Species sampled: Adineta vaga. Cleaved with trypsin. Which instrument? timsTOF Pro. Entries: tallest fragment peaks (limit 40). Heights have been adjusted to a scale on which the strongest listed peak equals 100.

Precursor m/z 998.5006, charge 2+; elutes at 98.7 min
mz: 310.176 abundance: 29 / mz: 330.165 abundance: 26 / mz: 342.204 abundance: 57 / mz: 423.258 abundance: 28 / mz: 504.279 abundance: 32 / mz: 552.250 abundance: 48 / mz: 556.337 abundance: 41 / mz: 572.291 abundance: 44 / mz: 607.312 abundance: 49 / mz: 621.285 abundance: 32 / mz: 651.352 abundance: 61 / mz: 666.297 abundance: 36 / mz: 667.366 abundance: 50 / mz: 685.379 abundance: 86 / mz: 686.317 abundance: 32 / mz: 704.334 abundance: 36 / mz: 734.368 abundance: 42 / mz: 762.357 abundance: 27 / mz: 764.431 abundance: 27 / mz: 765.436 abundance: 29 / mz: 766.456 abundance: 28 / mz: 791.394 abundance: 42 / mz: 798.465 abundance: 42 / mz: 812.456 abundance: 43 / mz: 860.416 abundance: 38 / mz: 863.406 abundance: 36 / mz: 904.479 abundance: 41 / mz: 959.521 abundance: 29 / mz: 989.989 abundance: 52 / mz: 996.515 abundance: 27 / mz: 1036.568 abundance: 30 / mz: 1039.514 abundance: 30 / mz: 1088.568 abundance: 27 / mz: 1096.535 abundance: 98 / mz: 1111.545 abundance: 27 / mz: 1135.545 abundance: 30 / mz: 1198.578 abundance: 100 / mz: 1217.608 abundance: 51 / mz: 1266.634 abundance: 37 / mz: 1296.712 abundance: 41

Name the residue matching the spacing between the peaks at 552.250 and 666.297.
A gap of 114.047 fits asparagine (N), residue mass 114.043.

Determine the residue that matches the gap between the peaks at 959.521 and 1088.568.
A residue mass of 129.043, that of glutamate (E), matches the observed gap of 129.047.

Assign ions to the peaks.
310.176 (y2); 423.258 (y3); 812.456 (y6); 959.521 (y7); 1088.568 (y8); 1217.608 (y9); 860.416 (y14(2+)); 552.250 (b5); 666.297 (b6); 762.357 (b7-NH3); 989.989 (prec-NH3(2+))

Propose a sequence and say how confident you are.
#1 YLSGMNLEEFFEIIYK (very strong, 99%)
Another precursor seems to contribute: LLDITELGETM(ox)IFLSER, charge 2, m/z 998.52; its peaks: 342.204 (b3); 504.279 (y4); 556.337 (b5); 685.379 (b6); 764.431 (y6); 798.465 (b7); 1198.578 (y10)